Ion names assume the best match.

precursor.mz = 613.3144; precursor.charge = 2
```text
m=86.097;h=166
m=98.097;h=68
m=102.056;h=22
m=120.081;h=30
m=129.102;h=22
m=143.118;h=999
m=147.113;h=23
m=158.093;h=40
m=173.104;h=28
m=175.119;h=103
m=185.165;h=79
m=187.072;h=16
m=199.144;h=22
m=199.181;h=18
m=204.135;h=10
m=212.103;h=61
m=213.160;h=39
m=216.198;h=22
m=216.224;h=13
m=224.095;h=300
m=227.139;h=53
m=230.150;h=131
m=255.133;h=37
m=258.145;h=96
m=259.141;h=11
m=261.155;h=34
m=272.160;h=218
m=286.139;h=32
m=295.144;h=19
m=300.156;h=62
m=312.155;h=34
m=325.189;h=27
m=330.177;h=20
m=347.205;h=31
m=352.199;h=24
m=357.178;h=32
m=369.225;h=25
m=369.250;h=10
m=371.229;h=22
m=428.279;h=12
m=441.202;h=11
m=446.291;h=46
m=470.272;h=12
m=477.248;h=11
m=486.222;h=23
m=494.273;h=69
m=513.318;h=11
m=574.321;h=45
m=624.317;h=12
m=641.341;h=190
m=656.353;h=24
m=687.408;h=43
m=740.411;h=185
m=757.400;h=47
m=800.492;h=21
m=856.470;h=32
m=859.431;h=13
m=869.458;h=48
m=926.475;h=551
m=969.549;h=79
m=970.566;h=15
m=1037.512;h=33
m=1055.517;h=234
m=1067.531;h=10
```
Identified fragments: a1+ 143.12 | y8+ 926.48 | y9+ 1055.52 | a2+ 272.16 | y5+ 641.34 | y6+ 740.41 | imm. L/I 86.10 | y1+ 175.12 | y4+ 494.27 | b2+ 300.16 | y7+ 869.46 | y1-NH3+ 158.09 | y9-H2O+ 1037.51 | internal GEV 286.14 | b3+ 357.18 | y3+ 347.21 | imm. F 120.08 | b4+ 486.22 | imm. E 102.06 | y3-NH3+ 330.18 | internal FF 295.14 | internal EG 187.07 | y5-NH3+ 624.32 | y4-NH3+ 477.25 | y2-NH3+ 259.14
Best match: [Carbamidomethyl]-LEGEVFFATR (90%)
Modifications: carbamidomethylation on the N-terminus
Molecular formula: C56H84N14O17
Theoretical neutral mass: 1224.6139 Da
Measured neutral mass: 1224.614 Da

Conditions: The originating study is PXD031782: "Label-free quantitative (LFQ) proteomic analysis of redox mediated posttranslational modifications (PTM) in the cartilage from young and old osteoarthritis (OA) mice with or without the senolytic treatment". This sample is of Mus musculus origin. Sample conditions: strain: C57BL/6; material: knee joint cartilage; health: osteoarthritis (anterior cruciate ligament transection). Digestion protease: trypsin. These spectra were measured on Q Exactive HF.